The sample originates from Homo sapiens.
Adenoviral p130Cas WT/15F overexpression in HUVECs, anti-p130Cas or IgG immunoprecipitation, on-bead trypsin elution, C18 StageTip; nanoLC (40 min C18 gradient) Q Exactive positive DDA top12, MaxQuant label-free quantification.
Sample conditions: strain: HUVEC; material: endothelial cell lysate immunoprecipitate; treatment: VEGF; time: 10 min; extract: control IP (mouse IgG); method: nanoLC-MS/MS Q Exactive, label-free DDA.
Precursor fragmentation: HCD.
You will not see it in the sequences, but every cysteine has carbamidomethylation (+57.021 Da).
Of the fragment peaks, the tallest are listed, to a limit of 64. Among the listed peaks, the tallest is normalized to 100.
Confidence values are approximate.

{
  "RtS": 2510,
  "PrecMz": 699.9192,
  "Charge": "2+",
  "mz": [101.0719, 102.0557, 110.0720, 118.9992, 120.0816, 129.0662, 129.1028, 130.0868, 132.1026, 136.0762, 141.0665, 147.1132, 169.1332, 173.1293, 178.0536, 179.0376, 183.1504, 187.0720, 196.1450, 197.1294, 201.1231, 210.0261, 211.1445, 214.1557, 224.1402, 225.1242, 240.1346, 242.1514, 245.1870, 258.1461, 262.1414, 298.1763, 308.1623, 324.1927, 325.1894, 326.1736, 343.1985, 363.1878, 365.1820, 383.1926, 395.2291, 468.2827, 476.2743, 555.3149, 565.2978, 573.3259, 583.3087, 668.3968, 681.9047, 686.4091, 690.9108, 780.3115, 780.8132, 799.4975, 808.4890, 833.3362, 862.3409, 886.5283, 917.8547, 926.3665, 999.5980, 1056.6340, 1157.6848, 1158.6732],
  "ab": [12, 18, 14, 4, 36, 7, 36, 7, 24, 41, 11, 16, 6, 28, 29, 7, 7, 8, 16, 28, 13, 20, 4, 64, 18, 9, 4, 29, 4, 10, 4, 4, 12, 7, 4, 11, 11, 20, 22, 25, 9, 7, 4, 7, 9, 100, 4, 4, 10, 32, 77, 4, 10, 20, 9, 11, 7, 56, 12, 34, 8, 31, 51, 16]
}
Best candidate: QLTGLSLLPLSEK (confidence 99%)
Chemical formula: C63H111N15O20
Matched intensity: 63%
Source protein: Plectin (PLEC, Q15149)
Taxon: Homo sapiens
Precursor neutral mass: 1397.824 Da
Peak assignments: {"147.1132": "y1", "363.1878": "y3", "476.2743": "y4", "573.3259": "y5", "686.4091": "y6", "799.4975": "y7", "886.5283": "y8", "999.5980": "y9", "1056.6340": "y10", "1157.6848": "y11", "242.1514": "b2", "343.1985": "b3", "129.1028": "y1-H2O", "130.0868": "y1-NH3", "258.1461": "y2-H2O", "555.3149": "y5-H2O", "668.3968": "y6-H2O", "224.1402": "b2-H2O", "225.1242": "b2-NH3", "325.1894": "b3-H2O", "326.1736": "b3-NH3", "383.1926": "b4-NH3", "583.3087": "b6-NH3", "808.4890": "b8-H2O", "101.0719": "a1", "214.1557": "a2", "690.9108": "precursor-H2O++", "173.1293": "int. LS-CO", "183.1504": "int. LP-CO", "201.1231": "int. LS", "211.1445": "int. LP", "298.1763": "int. PLS", "102.0557": "imm(E)"}